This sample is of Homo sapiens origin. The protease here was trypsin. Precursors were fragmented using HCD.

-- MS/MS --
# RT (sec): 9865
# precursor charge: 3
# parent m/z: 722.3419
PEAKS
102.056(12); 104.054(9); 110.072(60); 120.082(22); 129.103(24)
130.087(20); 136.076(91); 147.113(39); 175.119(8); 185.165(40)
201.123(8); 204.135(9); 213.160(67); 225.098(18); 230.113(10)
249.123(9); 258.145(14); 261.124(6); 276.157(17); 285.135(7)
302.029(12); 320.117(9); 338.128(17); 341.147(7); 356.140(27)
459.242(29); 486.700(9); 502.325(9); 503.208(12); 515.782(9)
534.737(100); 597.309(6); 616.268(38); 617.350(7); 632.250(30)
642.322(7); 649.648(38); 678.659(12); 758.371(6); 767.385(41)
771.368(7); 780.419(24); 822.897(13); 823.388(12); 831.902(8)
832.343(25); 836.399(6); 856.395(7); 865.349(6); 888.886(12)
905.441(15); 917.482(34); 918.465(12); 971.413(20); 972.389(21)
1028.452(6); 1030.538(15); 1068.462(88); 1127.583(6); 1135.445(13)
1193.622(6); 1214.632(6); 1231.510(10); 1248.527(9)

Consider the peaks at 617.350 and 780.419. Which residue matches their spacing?
The gap equals 163.069 and corresponds to tyrosine (Y), which has a residue mass of 163.063.

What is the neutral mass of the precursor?
The calculation (m/z − 1.00728) × 3 returns 2164.004 Da.

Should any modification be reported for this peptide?
No, none to report.

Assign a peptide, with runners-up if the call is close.
MSHFEPNEYIHYDLLEK [99%]

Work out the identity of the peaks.
102.056 (immonium E); 104.054 (immonium M); 110.072 (immonium H); 120.082 (immonium F); 129.103 (y(1)-18); 130.087 (y(1)-17); 136.076 (immonium Y); 147.113 (y(1)); 225.098 (int(SH)); 258.145 (y(2)-18); 276.157 (y(2)); 285.135 (int(HF)); 338.128 (b(3)-18); 341.147 (int(EPN)); 356.140 (b(3)); 459.242 (y(7)^2); 486.700 (b(8)^2); 502.325 (y(4)); 503.208 (b(4)); 515.782 (y(8)^2); 597.309 (y(9)^2); 616.268 (b(10)-17^2); 617.350 (y(5)); 632.250 (b(5)); 649.648 (y(15)^3); 678.659 (y(16)^3); 758.371 (y(12)-18^2); 767.385 (y(12)^2); 780.419 (y(6)); 822.897 (y(13)-18^2); 823.388 (y(13)-17^2); 831.902 (y(13)^2); 832.343 (b(13)^2); 888.886 (b(14)^2); 905.441 (y(14)^2); 917.482 (y(7)); 972.389 (b(8)); 1135.445 (b(9)); 1193.622 (y(9)); 1231.510 (b(10)-17); 1248.527 (b(10))